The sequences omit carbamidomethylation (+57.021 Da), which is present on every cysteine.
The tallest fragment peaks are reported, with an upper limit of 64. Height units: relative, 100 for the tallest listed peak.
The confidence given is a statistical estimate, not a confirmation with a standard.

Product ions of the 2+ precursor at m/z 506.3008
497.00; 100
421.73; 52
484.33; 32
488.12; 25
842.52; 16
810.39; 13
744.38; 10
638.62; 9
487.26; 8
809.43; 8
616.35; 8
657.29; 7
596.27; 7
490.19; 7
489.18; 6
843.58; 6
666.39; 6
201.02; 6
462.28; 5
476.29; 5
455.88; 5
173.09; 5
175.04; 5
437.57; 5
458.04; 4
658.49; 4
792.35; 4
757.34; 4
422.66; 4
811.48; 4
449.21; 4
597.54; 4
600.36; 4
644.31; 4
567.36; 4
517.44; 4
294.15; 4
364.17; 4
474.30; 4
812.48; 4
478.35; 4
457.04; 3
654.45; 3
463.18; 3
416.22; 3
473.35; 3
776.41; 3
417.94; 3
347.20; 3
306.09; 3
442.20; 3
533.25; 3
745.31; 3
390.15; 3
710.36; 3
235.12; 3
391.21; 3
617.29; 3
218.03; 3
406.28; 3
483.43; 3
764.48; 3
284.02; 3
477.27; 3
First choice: PAVQEAIKR, confident
Mods: none; Elemental formula: C44H78N14O13; Theoretical neutral mass: 1010.5873 Da; Error: -0.2 ppm; Bond coverage: 5 of 8; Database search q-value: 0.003; From protein: Chaperone protein DnaK (dnaK, A0A7W0BYK5); Location: 317-325; Observed mass: 1010.587 Da; Cleavage: one end was not made by the enzyme
Assignments: y1 at 175.04 | y3 at 416.22 | y4 at 487.26 | y5 at 616.35 | y6 at 744.38 | b6 at 596.27 | a8 at 809.43 | precursor-H2O^2 at 497.00 | y5 isotope at 617.29 | y6 isotope at 745.31

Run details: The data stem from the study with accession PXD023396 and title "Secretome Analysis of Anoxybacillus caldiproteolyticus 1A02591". Organism(s): Thermaerobacillus caldiproteolyticus. Secreted proteases of a thermophilic deep-sea hydrothermal vent bacterium were surveyed to understand its role in organic nitrogen degradation. The strain was grown in casein medium and the culture supernatant proteome was analysed in a single run. Experimental condition: strain: 1A02591; material: culture supernatant (secretome); medium: casein medium (0.3% casein, 0.2% yeast extract, artificial seawater, pH 7.5); time: 12 h growth at 55°C; extract: TCA/acetone precipitated proteins, trypsin digest; genome: JAEILW000000000. The digesting enzyme was trypsin. The spectra come from LTQ Orbitrap Elite, and fragmentation was by CID. Fragment m/z values are accurate only to about 0.5.